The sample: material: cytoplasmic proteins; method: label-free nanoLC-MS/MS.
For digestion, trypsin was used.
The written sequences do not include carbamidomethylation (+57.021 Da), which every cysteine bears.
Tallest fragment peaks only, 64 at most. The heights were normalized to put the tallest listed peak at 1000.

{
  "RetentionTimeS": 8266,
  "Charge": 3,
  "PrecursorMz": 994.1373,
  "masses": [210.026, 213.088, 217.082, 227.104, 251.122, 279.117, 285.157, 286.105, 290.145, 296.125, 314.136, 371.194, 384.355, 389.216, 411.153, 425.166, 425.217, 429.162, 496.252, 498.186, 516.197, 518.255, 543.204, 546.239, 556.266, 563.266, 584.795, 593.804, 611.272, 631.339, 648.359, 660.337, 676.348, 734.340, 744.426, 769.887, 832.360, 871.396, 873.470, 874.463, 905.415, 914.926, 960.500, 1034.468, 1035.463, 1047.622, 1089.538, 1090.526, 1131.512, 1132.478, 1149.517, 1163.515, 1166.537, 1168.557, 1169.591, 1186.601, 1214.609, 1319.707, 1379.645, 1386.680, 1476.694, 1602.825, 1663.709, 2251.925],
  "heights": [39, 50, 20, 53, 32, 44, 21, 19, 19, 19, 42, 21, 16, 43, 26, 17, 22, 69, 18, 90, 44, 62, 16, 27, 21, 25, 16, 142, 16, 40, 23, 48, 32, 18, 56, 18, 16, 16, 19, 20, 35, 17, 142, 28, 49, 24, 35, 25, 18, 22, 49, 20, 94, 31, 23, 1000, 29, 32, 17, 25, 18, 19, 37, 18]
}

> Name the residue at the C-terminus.
Arginine, R.

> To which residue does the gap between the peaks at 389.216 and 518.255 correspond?
The gap is 129.039, which matches glutamate (E), residue mass 129.043.

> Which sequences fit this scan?
  FMLGNINDFNPDTDSIPESELLEVDR 0.99

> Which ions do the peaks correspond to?
213.088  int PD
217.082  int DT
227.104  int PE
251.122  a_2
279.117  b_2
285.157  int LGN
290.145  y_2
296.125  int PDT-H2O
314.136  int PDT
389.216  y_3
429.162  int PDTD
516.197  int PDTDS
518.255  y_4
546.239  b_5-NH3
556.266  int PESEL
563.266  b_5
584.795  y_10-H2O++
593.804  y_10++
631.339  y_5
648.359  a_6
676.348  b_6
744.426  y_6
873.470  y_7
905.415  b_8
960.500  y_8
1034.468  b_9-H2O
1035.463  b_9-NH3
1089.538  y_9
1149.517  b_10-NH3
1166.537  b_10
1169.591  y_10-NH3
1186.601  y_10
1663.709  b_15-H2O

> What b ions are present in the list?
b2, b5, b6, b8 and b10.